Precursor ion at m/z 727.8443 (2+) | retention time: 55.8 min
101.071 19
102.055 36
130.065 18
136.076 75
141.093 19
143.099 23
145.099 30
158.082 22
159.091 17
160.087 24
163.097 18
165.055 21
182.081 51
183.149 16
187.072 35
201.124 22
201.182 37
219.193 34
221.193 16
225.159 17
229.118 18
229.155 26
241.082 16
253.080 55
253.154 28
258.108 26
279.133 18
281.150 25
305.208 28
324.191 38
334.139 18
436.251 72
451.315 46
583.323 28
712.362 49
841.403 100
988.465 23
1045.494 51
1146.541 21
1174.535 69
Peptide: [+304.2054]-MFEEFGEVY
Est. probability: 0.99
Modified residues: an iTRAQ 8-plex tag on the N-terminus
Chemical formula: C61[13C]7H95N12[15N]O20S
Precursor mass error: -0.1 ppm
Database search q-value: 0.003
Species: Penaeus vannamei
Specificity: one end was not made by the enzyme
Stretches of unproven order: none
Peak labels:
m/z 102.06: imm(E)
m/z 136.08: imm(Y)
m/z 182.08: y1
m/z 187.07: internal-GE
m/z 201.12: internal-EV-CO
m/z 229.12: internal-EV
m/z 281.15: y2
m/z 334.14: internal-EFG
m/z 436.25: b1
m/z 583.32: b2
m/z 712.36: b3
m/z 841.40: b4
m/z 988.47: b5
m/z 1045.49: b6
m/z 1146.54: a7
m/z 1174.54: b7

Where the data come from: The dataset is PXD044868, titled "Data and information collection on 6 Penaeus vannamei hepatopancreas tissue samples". Taxonomy: Penaeus vannamei. Sample conditions: material: hepatopancreas; treatment: white spot syndrome virus infection; time: 12 h post infection. Digestion enzyme: trypsin. The peptides were measured on Q Exactive HF.